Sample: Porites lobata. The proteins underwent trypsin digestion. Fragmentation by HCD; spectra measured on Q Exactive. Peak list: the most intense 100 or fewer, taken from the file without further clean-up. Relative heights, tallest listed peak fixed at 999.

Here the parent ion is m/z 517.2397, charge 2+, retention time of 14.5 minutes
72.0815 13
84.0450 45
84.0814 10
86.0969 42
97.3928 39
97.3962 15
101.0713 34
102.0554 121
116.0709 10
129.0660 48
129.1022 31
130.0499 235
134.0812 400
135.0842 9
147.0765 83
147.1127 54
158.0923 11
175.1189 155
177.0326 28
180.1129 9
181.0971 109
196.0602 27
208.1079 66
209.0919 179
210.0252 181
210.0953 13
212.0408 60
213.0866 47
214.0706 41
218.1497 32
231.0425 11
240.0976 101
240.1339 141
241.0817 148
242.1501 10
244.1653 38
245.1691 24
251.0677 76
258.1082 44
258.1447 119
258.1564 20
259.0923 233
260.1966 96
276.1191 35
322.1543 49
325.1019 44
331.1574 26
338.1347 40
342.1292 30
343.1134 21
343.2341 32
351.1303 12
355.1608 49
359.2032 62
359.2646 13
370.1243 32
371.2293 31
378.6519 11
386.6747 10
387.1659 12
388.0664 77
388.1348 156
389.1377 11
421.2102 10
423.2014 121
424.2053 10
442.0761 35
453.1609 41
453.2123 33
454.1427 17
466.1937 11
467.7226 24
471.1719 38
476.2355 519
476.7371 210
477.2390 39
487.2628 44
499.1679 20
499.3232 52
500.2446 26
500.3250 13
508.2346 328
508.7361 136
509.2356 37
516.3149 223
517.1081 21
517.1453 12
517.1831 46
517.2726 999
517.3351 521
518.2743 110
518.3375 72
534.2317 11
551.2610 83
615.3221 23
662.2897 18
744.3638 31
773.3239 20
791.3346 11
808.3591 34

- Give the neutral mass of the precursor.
  (m/z − 1.00728) × 2 = 1032.465 Da.

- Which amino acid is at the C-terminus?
  Arginine, written R.

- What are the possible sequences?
  QPEQQTM(ox)R 99%

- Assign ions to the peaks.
  immonium E-H2O (84.0450); a1 (101.0713); immonium E (102.0554); y1-NH3 (158.0923); y1 (175.1189); b2-H2O (208.1079); b2-NH3 (209.0919); b2-NH3 M+1 (210.0953); y2-CH4SO (258.1564); y2 (322.1543); y5-H2O++ (331.1574); b3-NH3 (338.1347); b3 (355.1608); y3-CH4SO (359.2032); y7-CH4SO++ (421.2102); y3 (423.2014); y3 M+1 (424.2053); y7++ (453.2123); b4-NH3 (466.1937); y4-CH4SO (487.2628); p-H2O++ (508.2346); p-H2O++ M+1 (508.7361); p-H2O++ M+2 (509.2356); y4-NH3 (534.2317); y4 (551.2610); y5-CH4SO (615.3221); y5-NH3 (662.2897); y6-CH4SO (744.3638); y6-NH3 (791.3346); y6 (808.3591)

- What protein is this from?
  Enoyl reductase (ER) domain-containing protein (PLOB_00011468, A0ABN8QZ56), residues 33 to 40.

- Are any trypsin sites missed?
  No missed sites.

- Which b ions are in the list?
  b3.

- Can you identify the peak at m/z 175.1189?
  The annotation at m/z 175.1189 is y1, which stands for the last residue (R), charge 1+.